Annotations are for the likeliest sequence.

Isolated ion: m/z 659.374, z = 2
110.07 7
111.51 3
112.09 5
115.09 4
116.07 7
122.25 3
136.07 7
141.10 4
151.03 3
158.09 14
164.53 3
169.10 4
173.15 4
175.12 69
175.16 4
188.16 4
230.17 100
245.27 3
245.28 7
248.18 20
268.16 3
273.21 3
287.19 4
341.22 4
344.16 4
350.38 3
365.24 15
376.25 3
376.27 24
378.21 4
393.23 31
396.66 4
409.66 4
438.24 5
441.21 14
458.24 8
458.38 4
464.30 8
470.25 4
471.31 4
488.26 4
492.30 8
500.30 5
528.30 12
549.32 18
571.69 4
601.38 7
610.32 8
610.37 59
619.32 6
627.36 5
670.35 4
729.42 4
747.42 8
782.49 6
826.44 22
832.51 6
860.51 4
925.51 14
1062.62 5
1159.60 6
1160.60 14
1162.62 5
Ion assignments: y1 +R 175.12 | y4 +PAD 458.24 | y8 826.44 | y9 +V 925.51 | b1 +(tmt)-Y 393.23 | b2 +V 492.30 | b3 +G 549.32 | b5 +PT 747.42 | b6 +I 860.51 | y1-NH3 158.09 | y3-NH3 344.16 | y4-NH3 441.21 | b5-H2O 729.42 | a1 365.24 | a2 464.30 | a6 832.51 | imm(R-NH3) 112.09 | imm(Y) 136.07 | whole tag 230.17
Best hit: (tmt)-YVGPTIPADR, 99%
Mods: a TMT 6/10/11-plex tag on the N-terminus
Chemical formula: C57[13C]4H97N14[15N]O17
Calculated mass: 1316.7291 Da
Bonds covered: 6 of 9
Source protein: Intraflagellar transport protein 172 (IFT172, Q5DM57)
Position in protein: 1578-1587
Residues the ladder does not order: P4-T5, P7-D9

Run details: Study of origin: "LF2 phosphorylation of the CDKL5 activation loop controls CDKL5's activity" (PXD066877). Source organism: Chlamydomonas reinhardtii. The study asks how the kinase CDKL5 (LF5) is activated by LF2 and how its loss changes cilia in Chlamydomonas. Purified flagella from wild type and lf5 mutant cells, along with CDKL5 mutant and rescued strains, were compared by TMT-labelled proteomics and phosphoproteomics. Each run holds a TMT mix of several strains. Recorded for this sample: method: TMT 6-plex, Q Exactive Plus. Proteolysis: trypsin. Fragmented by HCD.